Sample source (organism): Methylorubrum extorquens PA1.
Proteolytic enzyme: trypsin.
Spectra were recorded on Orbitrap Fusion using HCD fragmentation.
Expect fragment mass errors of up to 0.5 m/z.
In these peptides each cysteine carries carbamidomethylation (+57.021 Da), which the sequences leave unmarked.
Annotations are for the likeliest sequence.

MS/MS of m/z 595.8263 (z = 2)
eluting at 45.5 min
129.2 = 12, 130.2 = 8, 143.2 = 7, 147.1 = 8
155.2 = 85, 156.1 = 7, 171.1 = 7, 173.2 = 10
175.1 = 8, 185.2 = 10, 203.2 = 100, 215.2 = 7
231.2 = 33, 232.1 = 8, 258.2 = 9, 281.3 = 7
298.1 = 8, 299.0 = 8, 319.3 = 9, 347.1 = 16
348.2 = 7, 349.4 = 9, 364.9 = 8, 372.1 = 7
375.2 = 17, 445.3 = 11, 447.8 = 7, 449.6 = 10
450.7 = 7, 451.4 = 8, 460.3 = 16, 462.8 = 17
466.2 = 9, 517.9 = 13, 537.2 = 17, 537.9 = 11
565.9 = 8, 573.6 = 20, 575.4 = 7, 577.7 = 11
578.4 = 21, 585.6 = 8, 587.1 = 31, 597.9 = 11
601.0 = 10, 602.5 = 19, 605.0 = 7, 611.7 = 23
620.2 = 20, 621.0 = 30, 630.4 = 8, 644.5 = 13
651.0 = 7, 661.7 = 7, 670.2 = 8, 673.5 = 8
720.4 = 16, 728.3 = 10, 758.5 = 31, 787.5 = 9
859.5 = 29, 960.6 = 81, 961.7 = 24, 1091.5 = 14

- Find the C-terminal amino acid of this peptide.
  Lysine [K].

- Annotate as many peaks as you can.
  147.1 -> y1 +K | 347.1 -> y3 +AE | 460.3 -> y4 +L | 644.5 -> y6 +AL | 758.5 -> y7 +N | 859.5 -> y8 +T | 960.6 -> y9 +T | 1091.5 -> y10 +M | 231.2 -> b2 +VM | 129.2 -> y1-H2O | 258.2 -> y2-H2O | 203.2 -> a2 | 587.1 -> p-H2O++ | 961.7 -> y9 iso1

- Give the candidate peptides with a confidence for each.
  VMTTNALLAEK, 99%

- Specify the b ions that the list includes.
  b2.

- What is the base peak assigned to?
  The peak at m/z 203.2 is a2: the first 2 residues (VM), charge 1+, minus CO.

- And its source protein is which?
  Uncharacterized protein (KEC54_09020, A0AAX3WJQ9), residues 181 to 191.

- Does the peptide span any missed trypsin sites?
  None were missed.